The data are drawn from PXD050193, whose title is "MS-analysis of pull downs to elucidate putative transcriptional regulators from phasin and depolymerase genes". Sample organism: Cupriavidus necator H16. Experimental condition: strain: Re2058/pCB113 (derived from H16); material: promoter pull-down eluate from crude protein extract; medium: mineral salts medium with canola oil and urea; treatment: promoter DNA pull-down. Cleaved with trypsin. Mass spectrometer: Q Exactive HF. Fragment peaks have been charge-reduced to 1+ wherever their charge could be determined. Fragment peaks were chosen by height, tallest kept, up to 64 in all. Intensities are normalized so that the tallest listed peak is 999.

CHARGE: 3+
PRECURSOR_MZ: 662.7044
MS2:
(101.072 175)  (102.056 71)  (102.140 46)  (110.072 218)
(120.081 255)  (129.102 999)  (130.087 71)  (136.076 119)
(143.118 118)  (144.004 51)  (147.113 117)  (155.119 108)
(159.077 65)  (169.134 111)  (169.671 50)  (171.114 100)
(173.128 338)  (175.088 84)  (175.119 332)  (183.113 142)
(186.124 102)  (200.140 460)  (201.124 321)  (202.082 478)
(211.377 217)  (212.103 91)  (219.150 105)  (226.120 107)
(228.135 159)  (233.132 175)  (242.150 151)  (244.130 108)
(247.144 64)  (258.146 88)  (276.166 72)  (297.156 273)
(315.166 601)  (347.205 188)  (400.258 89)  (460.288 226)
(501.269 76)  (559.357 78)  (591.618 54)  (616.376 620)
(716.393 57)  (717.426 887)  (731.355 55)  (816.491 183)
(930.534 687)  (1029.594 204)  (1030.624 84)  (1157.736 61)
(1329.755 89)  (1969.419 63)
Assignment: ISNLQTGDKVNVTGVLATR, confident, 99%
Elemental formula: C84H148N26O29; Calculated monoisotopic mass: 1985.0906 Da; Precursor mass error: +0.4 ppm; Explained intensity: 64%; Bonds covered: 13 of 18; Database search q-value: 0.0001; Protein's organism: Cupriavidus necator
Peaks accounted for:
717.43,y7
930.53,y9
616.38,y6
315.17,b3
202.08,internal SN
200.14,internal NL-28
173.13,a2
175.12,y1
201.12,b2
297.16,b3-18
460.29,y4
1029.59,y10
347.21,y3
816.49,y8
101.07,Imm-Q
228.14,internal NL
242.15,internal LQ
183.11,b2-18
244.13,internal DK
1329.76,y13
258.15,internal VTG
559.36,y5
276.17,y2
159.08,internal TG